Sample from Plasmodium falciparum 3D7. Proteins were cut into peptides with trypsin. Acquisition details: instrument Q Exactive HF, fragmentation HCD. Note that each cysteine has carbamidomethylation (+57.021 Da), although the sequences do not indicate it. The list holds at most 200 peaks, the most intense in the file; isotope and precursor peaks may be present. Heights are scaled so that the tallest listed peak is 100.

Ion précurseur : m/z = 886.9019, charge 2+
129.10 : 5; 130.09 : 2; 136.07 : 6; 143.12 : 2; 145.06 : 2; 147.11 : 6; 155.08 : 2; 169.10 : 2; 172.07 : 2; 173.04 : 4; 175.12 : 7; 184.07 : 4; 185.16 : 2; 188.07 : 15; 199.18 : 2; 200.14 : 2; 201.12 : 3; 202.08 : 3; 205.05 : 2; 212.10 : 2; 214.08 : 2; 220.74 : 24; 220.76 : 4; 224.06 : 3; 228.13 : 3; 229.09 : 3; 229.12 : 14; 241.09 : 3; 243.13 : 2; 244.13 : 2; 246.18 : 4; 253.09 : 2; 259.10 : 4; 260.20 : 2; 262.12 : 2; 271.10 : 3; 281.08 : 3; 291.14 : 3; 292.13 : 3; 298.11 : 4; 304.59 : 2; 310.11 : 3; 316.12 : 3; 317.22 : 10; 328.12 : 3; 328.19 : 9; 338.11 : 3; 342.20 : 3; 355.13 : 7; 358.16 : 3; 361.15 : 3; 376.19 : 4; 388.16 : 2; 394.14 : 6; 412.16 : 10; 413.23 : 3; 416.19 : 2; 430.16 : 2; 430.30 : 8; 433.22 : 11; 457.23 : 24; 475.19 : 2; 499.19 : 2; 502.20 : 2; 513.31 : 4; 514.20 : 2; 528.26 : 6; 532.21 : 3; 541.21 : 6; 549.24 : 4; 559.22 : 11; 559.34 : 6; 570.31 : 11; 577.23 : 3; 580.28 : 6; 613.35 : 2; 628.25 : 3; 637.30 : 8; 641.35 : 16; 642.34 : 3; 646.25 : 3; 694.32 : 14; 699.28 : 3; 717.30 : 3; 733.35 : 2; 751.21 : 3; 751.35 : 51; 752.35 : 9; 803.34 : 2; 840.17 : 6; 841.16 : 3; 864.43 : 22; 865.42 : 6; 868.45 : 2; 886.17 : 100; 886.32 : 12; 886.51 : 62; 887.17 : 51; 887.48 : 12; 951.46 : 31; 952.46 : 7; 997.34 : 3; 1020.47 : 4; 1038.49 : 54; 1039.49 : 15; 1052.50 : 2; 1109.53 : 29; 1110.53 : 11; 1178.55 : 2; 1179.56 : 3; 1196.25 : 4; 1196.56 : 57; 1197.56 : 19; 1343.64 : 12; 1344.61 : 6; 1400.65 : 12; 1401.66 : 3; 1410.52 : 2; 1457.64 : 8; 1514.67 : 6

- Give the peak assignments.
  1196.56 y(14) | 1038.49 y(12) | 751.35 y(9) | 951.46 y(11) | 1109.53 y(13) | 864.43 y(10) | 1197.56 y(14) M+1 | 1039.49 y(12) M+1 | 694.32 y(8) | 1400.65 y(16) | 1343.64 y(15) | 1110.53 y(13) M+1 | 559.22 b(8)-H2O | 433.22 y(5) | 412.16 b(7)-H2O | 752.35 y(9) M+1 | 1457.64 y(17) | 637.30 y(7) | 355.13 b(6)-H2O | 952.46 y(11) M+1 | 175.12 y(1) | 1514.67 y(18) | 580.28 y(6) | 1020.47 y(12)-H2O | 549.24 a(8) | 184.07 int(GGS-H2O) | 298.11 b(5)-H2O | 376.19 y(4) | 259.10 b(4) | 202.08 int(GGS) | 316.12 b(5) | 241.09 b(4)-H2O | 201.12 int(SL) | 646.25 b(9)-H2O | 1401.66 y(16) M+1 | 717.30 b(10)-H2O | 292.13 int(GFS) | 577.23 b(8) | 1179.56 y(14)-NH3 | 228.13 int(LGG) | 430.16 b(7) | 262.12 int(GGF) | 1178.55 y(14)-H2O | 416.19 y(5)-NH3 | 145.06 int(GS) | 172.07 b(3)

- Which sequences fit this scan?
  - GGGSGGGFSASSLGGGFGGGSR (99%)

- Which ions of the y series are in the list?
  y1, y4, y5, y6, y7, y8, y9, y10, y11, y12, y13, y14, y15, y16, y17 and y18.

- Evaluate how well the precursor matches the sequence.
  Referenced to the computed m/z of 886.9010, the error is +1.0 ppm.

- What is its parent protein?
  Keratin, type I cytoskeletal 9 (KRT9, P35527, Homo sapiens), residues 74 to 95.

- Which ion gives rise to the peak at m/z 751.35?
  m/z 751.35: y(9), the last 9 residues (GGGFGGGSR), charge 1+.